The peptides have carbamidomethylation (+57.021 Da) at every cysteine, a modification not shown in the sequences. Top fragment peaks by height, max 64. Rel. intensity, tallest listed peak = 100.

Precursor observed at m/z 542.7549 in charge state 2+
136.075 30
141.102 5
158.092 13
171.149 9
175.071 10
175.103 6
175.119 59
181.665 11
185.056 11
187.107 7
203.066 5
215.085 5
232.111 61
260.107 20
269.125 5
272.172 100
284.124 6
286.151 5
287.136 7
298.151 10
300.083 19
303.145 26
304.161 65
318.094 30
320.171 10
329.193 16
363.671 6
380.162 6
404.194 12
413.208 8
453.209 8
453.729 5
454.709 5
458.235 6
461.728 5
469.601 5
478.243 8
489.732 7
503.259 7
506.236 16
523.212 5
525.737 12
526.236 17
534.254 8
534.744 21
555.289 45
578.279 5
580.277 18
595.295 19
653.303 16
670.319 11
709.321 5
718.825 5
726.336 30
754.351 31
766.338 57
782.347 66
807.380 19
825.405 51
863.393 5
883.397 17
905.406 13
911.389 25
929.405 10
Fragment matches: y2 (272.172) | a2 (232.111) | y1 (175.119) | y7 (825.405) | y6 (726.336) | b2 (260.107) | y5 (595.295) | y3 (329.193) | y1-NH3 (158.092) | y5++ (298.151) | y7++ (413.208) | int(EGP) (284.124) | y4 (458.235) | y6++ (363.671)
Possible peptides:
* CVVMHEGPR (prob. 99%)
Mods: only the fixed ones; Elemental formula: C44H73N15O13S2; Precursor mass error: -0.1 ppm; Share of listed intensity explained: 35%; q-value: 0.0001; Neutral mass: 1083.495 Da
Another precursor seems to contribute: YRGEFEER/2 at m/z 543.25, with y2 (304.161) | b2 (320.171) | b4 (506.236) | y4 (580.277) | b5 (653.303) | y6 (766.338) | b6 (782.347) | b7 (911.389)

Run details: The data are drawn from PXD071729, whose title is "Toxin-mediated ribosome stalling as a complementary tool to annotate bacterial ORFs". The sample was taken from Mycobacterium tuberculosis H37Rv. Protease: trypsin. Measured on Orbitrap Eclipse.